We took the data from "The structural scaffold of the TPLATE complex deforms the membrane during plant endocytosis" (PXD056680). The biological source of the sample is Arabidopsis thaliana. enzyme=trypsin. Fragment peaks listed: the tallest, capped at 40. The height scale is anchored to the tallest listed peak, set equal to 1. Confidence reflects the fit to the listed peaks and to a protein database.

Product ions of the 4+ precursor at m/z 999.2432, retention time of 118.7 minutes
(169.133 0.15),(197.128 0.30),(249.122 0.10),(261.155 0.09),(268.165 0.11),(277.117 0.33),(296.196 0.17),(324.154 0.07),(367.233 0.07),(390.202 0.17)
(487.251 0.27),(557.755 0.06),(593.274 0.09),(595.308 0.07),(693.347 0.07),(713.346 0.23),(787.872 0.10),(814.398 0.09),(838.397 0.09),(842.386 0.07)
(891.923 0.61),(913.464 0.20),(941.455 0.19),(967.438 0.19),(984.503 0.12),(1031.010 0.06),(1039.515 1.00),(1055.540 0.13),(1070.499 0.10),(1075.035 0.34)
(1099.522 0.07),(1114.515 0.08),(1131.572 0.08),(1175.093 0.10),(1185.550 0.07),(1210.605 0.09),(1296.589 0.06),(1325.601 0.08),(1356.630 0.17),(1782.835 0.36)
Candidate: FELPPETVAAGDEFAASLAPVVPESEQLKEEPEPENK
Confidence in the match: firm
Alternative assignments: -
PTMs: none; Chemical formula: C178H273N41O63; Mass error: +0.5 ppm; Explained intensity: 86%; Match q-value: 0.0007; Neutral mass: 3992.944 Da; Order taken from the database: F1-E2, P5-E6, G11-E13, F14-A15, P20-V21, P23-L28, K29-E30, E31-E35, N36-K37
What each peak is:
(169.133 0.15) [int(PV-CO)],(197.128 0.30) [int(PV)],(249.122 0.10) [a2],(261.155 0.09) [y2],(268.165 0.11) [int(APV)],(277.117 0.33) [b2],(296.196 0.17) [int(PVV)],(324.154 0.07) [int(PPE)],(367.233 0.07) [int(APVV)],(390.202 0.17) [b3]
(487.251 0.27) [b4],(557.755 0.06) [?],(593.274 0.09) [?],(595.308 0.07) [int(PPETVA)],(693.347 0.07) [y18+++],(713.346 0.23) [b6],(787.872 0.10) [?],(814.398 0.09) [b7],(838.397 0.09) [?],(842.386 0.07) [y7]
(891.923 0.61) [y15++],(913.464 0.20) [b8],(941.455 0.19) [y16++],(967.438 0.19) [?],(984.503 0.12) [b9],(1031.010 0.06) [y18-NH3++],(1039.515 1.00) [y18++],(1055.540 0.13) [b10],(1070.499 0.10) [?],(1075.035 0.34) [y19++]
(1099.522 0.07) [y9],(1114.515 0.08) [?],(1131.572 0.08) [y20++],(1175.093 0.10) [y21++],(1185.550 0.07) [?],(1210.605 0.09) [y22++],(1296.589 0.06) [?],(1325.601 0.08) [?],(1356.630 0.17) [b13],(1782.835 0.36) [y15]